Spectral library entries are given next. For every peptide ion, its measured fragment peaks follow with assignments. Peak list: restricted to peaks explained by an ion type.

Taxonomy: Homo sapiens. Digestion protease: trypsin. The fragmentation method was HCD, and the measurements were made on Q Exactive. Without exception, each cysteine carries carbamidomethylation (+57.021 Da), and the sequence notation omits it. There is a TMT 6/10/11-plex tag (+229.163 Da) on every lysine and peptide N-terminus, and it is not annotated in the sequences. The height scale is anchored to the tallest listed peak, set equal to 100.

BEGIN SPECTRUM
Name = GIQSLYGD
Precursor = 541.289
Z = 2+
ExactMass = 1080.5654
Product m/z, I(rel), annotation
134.045, 18, y1
136.076, 97, immonium Y
173.056, 5, y2-H2O
191.066, 14, y2
193.098, 6, internal YG-CO
221.092, 11, internal YG
230.170, 35, intact tag
259.196, 2, a1
287.191, 12, b1
354.129, 3, y3
372.281, 15, a2
400.275, 35, b2
500.340, 8, a3
528.334, 48, b3
587.372, 22, a4
597.356, 46, b4-H2O
615.366, 100, b4
700.456, 30, a5
710.441, 8, b5-H2O
728.451, 31, b5
891.515, 2, b6
END SPECTRUM
Probability: 99%

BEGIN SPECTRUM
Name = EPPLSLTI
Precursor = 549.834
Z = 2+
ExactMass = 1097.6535
Product m/z, I(rel), annotation
132.102, 14, y1
173.128, 11, internal LS-CO
201.124, 5, internal LS
215.139, 17, y2-H2O
230.170, 21, intact tag
233.149, 34, y2
280.165, 11, internal PLS-H2O
284.160, 4, internal SLT-H2O
298.177, 4, internal PLS
302.171, 7, internal SLT
308.197, 8, internal PPL
331.218, 22, a1
359.213, 100, b1
395.229, 27, internal PPLS
456.265, 96, b2
508.313, 5, internal PPLSL
553.318, 5, b3
638.407, 24, a4
666.403, 51, b4
725.439, 17, a5
735.424, 77, b5-H2O
753.434, 76, b5
838.523, 9, a6
866.520, 5, b6
END SPECTRUM
Probability: 99%

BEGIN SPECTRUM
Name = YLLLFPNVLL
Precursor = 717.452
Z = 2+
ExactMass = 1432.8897
Product m/z, I(rel), annotation
120.081, 21, immonium F
184.108, 8, internal PN-CO
212.103, 60, internal PN
230.170, 13, intact tag
245.186, 4, y2
311.171, 25, internal PNV
365.238, 5, a1
393.234, 18, b1
424.257, 2, internal PNVL
478.323, 3, a2
506.318, 39, b2
591.406, 8, a3
619.402, 100, b3
732.486, 96, b4
851.561, 12, a5
879.554, 68, b5
1090.649, 15, b7
END SPECTRUM
Probability: 99%

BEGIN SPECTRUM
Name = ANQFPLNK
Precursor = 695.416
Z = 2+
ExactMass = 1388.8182
Product m/z, I(rel), annotation
120.081, 5, immonium F
230.170, 100, intact tag
273.212, 6, a1
301.207, 15, b1
376.275, 32, y1
415.250, 14, b2
490.317, 18, y2
515.314, 31, a3
543.308, 34, b3
662.382, 24, a4
686.901, 13, precursor-NH3++
690.374, 32, b4
700.456, 46, y4
847.526, 11, y5
END SPECTRUM
Probability: 99%